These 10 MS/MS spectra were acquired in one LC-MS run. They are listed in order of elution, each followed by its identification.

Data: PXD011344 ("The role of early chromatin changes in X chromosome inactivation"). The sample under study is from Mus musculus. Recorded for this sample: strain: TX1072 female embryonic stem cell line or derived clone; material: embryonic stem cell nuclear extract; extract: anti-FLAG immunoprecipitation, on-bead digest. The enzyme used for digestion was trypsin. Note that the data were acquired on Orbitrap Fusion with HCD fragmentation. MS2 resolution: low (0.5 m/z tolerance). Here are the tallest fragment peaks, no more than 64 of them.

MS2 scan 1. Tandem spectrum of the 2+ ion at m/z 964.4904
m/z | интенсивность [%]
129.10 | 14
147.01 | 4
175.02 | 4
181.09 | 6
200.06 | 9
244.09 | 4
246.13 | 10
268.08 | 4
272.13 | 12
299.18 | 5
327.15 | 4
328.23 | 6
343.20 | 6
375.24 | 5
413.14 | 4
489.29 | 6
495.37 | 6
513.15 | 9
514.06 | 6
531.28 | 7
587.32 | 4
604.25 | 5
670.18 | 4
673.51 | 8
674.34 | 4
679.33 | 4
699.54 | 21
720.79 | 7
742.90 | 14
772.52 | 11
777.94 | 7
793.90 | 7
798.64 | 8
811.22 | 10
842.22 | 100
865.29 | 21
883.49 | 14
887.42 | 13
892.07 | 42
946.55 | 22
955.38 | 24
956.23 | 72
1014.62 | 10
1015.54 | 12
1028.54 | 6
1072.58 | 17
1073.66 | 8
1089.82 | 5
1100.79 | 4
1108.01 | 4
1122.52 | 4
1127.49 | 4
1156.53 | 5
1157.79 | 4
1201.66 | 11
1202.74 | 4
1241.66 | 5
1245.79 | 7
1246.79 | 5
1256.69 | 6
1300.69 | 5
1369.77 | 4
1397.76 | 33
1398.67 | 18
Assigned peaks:
y1: 175.02
b3: 246.13
y2: 272.13
b4: 343.20
b6-18: 513.15
b6: 531.28
y5: 587.32
y13^2: 699.54
y14^2: 742.90
y7: 772.52
y16^2: 842.22
y17-18^2: 883.49
y8: 887.42
parent-18^2: 955.38
y9: 1015.54
y10: 1072.58
y10+i: 1073.66
b12: 1156.53
y11: 1201.66
y11+i: 1202.74
y12: 1300.69
y13: 1397.76
y13+i: 1398.67
Candidate: SGTPTSPVEGKDGQTTLPR
Posterior probability: 99%

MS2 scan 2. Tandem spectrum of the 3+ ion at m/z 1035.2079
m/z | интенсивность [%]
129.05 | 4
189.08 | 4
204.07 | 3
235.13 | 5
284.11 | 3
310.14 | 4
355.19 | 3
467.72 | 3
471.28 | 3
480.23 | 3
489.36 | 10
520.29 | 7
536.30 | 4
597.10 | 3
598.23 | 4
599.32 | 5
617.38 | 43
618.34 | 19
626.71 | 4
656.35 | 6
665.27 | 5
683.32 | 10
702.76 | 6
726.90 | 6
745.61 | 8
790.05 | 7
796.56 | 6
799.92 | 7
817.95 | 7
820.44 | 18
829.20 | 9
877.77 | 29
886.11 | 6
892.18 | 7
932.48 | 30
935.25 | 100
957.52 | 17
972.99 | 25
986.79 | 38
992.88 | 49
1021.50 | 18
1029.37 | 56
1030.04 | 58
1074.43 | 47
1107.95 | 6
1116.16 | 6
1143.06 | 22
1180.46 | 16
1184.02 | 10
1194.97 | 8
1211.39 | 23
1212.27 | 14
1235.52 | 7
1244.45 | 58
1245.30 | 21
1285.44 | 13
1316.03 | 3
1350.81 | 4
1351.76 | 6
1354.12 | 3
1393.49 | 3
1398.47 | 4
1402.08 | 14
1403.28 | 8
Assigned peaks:
y1-18: 129.05
b2: 189.08
b3-18: 284.11
y2: 310.14
y4: 520.29
b5: 536.30
y5-18: 599.32
y5: 617.38
y5+i: 618.34
b6-18: 665.27
b6: 683.32
y6: 745.61
b7: 820.44
b15^2: 877.77
b24^3: 932.48
y23^3: 935.25
b8: 957.52
y24^3: 972.99
b25^3: 986.79
parent-18^3: 1029.37
y18^2: 1074.43
b19^2: 1116.16
y19^2: 1143.06
b20^2: 1180.46
y20^2: 1211.39
b21^2: 1244.45
y11: 1350.81
y23^2: 1402.08
Candidate: TSLPHFHHPETTRPDSNIYKKPPIYK
Posterior probability: 99%

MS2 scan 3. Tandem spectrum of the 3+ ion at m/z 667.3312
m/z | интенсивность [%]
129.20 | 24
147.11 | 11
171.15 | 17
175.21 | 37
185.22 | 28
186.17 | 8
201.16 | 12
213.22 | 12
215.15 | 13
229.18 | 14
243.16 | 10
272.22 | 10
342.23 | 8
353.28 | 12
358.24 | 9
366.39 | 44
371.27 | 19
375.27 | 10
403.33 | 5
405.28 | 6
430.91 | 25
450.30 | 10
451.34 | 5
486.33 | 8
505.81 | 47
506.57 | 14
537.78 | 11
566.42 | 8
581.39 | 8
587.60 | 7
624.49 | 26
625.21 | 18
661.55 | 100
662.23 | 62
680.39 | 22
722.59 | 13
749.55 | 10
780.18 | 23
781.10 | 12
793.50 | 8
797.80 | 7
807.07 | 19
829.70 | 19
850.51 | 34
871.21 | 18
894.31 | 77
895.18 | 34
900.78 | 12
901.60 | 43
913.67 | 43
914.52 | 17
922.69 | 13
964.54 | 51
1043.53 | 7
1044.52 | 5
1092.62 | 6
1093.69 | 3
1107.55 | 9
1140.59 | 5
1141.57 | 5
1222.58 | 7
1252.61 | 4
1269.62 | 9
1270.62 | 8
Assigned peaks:
y1: 175.21
a2: 215.15
b2: 243.16
b3-18: 353.28
y3-17: 358.24
y6^2: 366.39
b3: 371.27
y3: 375.27
y7^2: 430.91
y13^3: 505.81
b15^3: 566.42
y10^2: 587.60
y16^3 or b5-18: 624.49
b5-17: 625.21
parent-18^3: 661.55
b16^2: 913.67
y9-17: 1043.53
y9-17+i: 1044.52
b10: 1140.59
b11-17: 1252.61
b11: 1269.62
b11+i: 1270.62
Candidate: ELQDRNALAEEAREAER
Posterior probability: 99%

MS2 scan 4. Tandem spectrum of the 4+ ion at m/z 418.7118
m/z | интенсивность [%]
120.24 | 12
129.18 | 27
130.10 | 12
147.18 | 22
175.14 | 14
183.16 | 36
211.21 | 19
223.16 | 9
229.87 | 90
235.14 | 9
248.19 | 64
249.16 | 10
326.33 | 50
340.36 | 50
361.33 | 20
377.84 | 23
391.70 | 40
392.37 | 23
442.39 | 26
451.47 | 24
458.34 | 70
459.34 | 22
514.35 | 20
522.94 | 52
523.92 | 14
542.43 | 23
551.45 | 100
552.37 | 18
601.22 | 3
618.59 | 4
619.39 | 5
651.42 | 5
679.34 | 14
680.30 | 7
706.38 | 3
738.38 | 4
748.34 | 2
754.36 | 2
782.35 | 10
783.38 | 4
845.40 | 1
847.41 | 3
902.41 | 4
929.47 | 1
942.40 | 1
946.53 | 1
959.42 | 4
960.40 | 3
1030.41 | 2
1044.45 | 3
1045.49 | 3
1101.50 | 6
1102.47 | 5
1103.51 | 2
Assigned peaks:
imm. F: 120.24
y1-18 or b3^2: 129.18
y1: 147.18
y4^2: 229.87
y2: 248.19
b6^2: 340.36
y3: 361.33
y10^3: 377.84
b7^2: 391.70
y4: 458.34
y4+i: 459.34
b9^2: 522.94
b10-18^2 or b5: 542.43
b10^2: 551.45
a6: 651.42
b6: 679.34
b6+i: 680.30
b7: 782.35
b7+i: 783.38
b8: 929.47
b9: 1044.45
b9+i: 1045.49
b10: 1101.50
b10+i: 1102.47
Candidate: AANREHCFDGIPITK
Posterior probability: 99%

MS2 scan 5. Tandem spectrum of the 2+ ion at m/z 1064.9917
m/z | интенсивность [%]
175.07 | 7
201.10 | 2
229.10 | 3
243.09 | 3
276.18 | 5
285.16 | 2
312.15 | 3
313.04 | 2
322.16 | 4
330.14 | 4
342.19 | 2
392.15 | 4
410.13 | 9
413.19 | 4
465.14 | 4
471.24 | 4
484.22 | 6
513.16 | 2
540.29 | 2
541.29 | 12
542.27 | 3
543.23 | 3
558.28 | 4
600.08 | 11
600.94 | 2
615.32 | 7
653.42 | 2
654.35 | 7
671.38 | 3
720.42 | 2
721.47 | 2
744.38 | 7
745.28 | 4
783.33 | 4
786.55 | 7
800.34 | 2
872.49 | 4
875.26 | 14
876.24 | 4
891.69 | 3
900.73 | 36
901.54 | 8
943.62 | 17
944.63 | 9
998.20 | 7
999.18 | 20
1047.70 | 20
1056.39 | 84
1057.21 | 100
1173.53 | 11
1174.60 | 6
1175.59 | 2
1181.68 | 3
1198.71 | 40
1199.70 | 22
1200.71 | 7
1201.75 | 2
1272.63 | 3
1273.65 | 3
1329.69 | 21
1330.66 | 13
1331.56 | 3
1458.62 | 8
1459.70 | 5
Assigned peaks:
y1: 175.07
b3: 243.09
y2: 276.18
b4-18: 312.15
b4: 330.14
b5-17: 410.13
y3: 413.19
y4: 484.22
b6-18: 540.29
b6-17: 541.29
b6-17+i: 542.27
b6: 558.28
y5: 615.32
b7-18: 653.42
b7-17: 654.35
b7: 671.38
y6: 744.38
y6+i: 745.28
b8-17: 783.33
y14^2: 786.55
b8: 800.34
y7: 872.49
y16^2: 900.73
y8: 943.62
y8+i: 944.63
parent-18^2: 1056.39
y10: 1173.53
y10+i: 1174.60
y11: 1272.63
y11+i: 1273.65
y12: 1329.69
y12+i: 1330.66
y13: 1458.62
y13+i: 1459.70
Candidate: QGGSPMIEGVDDAKEMAHTR
Posterior probability: 99%

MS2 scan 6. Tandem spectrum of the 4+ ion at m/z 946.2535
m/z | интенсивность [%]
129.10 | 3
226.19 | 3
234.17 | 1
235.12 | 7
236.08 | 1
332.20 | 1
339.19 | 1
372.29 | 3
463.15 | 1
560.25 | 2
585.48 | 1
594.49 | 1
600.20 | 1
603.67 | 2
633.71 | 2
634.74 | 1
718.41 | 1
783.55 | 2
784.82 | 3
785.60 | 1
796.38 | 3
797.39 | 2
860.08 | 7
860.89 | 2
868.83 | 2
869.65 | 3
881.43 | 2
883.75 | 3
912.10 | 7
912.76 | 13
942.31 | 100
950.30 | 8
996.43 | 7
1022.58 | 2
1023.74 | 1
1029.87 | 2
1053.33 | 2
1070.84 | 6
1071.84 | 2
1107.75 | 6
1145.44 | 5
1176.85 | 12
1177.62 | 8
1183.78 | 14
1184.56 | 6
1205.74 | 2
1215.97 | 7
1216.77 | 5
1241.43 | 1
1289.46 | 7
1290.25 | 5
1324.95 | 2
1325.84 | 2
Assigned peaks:
b2: 235.12
y17^3: 633.71
b7: 796.38
b7+i: 797.39
y24^3: 860.08
y25^3: 883.75
y8: 912.76
y17^2: 950.30
y28^3: 996.43
y20^2: 1070.84
y22^2: 1176.85
y33^3: 1183.78
y34^3: 1215.97
y24^2: 1289.46
Candidate: HPDIYAVPIKAPKPDAGLPPHMSSRPPEPQKAPSR
Posterior probability: 90%

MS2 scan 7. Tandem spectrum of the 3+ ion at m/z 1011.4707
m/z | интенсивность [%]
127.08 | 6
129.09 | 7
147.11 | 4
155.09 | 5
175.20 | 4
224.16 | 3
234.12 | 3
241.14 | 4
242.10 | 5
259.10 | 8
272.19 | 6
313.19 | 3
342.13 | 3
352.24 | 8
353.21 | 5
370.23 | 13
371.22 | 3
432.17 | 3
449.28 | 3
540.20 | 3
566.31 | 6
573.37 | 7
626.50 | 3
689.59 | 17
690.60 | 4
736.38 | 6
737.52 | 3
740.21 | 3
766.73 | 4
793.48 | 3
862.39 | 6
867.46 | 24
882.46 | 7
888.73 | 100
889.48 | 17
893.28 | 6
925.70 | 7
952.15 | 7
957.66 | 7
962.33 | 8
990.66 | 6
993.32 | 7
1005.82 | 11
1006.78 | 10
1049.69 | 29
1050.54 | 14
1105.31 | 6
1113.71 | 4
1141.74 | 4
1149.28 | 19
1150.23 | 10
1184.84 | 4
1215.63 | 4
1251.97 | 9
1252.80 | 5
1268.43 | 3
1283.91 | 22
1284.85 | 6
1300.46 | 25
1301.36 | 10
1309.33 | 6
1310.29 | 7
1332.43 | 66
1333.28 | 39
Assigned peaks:
a2: 127.08
y1-18: 129.09
y1: 147.11
b2: 155.09
b3-18: 224.16
y2: 234.12
b3: 242.10
b4-18: 352.24
b4: 370.23
b4+i: 371.22
b5-18: 449.28
b8: 736.38
b8+i: 737.52
y8-17: 867.46
y25^3: 888.73
y17^2: 957.66
parent-18^3: 1005.82
y19^2: 1049.69
y20^2: 1113.71
y10: 1141.74
y21^2: 1149.28
y22^2: 1184.84
y24^2: 1283.91
y25^2: 1332.43
Candidate: GPSQPPTAAQPSGPVNM[Oxidation]EETRPEGGYFSK
Posterior probability: 90%

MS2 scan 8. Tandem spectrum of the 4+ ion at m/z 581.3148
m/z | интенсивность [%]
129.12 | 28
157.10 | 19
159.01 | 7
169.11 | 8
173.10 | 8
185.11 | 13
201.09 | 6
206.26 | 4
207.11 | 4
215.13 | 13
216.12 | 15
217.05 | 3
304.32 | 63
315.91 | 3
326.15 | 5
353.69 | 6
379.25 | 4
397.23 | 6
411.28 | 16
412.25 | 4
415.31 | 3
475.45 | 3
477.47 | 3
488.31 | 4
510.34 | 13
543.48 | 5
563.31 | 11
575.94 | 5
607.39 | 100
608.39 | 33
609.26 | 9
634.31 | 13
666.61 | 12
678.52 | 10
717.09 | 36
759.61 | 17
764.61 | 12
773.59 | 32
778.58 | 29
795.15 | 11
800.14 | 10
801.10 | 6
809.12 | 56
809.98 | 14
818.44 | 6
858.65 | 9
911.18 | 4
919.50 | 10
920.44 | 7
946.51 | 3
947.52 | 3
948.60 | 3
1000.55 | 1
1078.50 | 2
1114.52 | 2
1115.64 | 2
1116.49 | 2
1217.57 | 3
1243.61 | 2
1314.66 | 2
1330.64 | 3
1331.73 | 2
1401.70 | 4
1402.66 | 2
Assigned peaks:
y1-18: 157.10
y3^2: 206.26
b2: 216.12
y5^2: 304.32
y6^2: 353.69
y3: 411.28
y3+i: 412.25
y4: 510.34
y5: 607.39
y5+i: 608.39
b12^2 or y12-18^2: 666.61
b13^2: 717.09
y7-18: 759.61
b14-18^2: 764.61
b14^2: 773.59
b15-18^2: 800.14
b15^2: 809.12
b16^2: 858.65
b18-18^2: 947.52
b12-17: 1314.66
Candidate: SKSAEDLLERSDTLAVPVHVR
Posterior probability: 90%

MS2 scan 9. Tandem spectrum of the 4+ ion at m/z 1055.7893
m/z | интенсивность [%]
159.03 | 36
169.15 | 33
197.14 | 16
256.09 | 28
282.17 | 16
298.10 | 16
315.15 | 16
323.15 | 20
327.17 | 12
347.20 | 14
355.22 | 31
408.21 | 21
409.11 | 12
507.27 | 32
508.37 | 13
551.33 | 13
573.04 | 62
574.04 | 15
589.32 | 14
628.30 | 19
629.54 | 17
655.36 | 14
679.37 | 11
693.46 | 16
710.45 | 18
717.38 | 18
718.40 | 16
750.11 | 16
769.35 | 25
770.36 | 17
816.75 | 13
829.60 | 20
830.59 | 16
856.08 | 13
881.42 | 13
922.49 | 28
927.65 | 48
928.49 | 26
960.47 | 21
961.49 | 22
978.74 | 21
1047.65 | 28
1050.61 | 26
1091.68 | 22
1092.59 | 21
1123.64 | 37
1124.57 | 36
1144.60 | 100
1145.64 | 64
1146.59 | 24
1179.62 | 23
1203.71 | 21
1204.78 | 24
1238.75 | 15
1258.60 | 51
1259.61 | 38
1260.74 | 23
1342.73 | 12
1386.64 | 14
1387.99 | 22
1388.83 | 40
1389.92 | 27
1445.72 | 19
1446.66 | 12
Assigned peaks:
b3: 256.09
y3: 347.20
b4: 355.22
b6: 551.33
y10^2: 573.04
y5: 589.32
y6: 717.38
b9: 881.42
y8: 960.47
y9: 1047.65
b11: 1123.64
y10: 1144.60
y10+i: 1145.64
b12-17: 1203.71
y11: 1258.60
y11+i: 1259.61
y12: 1386.64
b15: 1445.72
b15+i: 1446.66
Candidate: SAPVPVTTQQNPPGAPPNVVWQTPLAWQNPSGWQNQTAR
Posterior probability: 90%

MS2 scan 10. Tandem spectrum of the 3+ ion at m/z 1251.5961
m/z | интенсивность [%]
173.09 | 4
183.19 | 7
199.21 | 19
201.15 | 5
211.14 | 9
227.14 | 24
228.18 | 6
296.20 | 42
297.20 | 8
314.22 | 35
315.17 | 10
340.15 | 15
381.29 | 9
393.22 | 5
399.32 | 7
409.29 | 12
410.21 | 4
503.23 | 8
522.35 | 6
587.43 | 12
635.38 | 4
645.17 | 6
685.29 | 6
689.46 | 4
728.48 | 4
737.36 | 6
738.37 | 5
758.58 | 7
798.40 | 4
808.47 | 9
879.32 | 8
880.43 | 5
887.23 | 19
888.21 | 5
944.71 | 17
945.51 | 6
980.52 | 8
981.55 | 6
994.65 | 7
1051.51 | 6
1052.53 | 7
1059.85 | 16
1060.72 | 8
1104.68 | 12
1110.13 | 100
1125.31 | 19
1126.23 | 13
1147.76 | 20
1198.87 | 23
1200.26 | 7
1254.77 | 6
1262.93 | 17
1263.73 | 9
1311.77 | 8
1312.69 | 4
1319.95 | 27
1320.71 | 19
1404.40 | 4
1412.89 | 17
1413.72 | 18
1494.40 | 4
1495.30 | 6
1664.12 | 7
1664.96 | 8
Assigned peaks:
a2: 199.21
b2: 227.14
b3-18: 296.20
b3: 314.22
a4: 399.32
b4-18: 409.29
b4-18+i: 410.21
y11^2: 587.43
y7-17: 728.48
y14^2: 758.58
y16^2: 887.23
y17^2: 944.71
y19^2: 1059.85
y20^2: 1125.31
y21^2: 1198.87
y22^2: 1262.93
y23^2: 1319.95
y24^2: 1412.89
y25^2: 1494.40
y28^2: 1664.12
Candidate: LLSLPLEYWNQFMMVDQENIDSQRGNGNSTPR
Posterior probability: 90%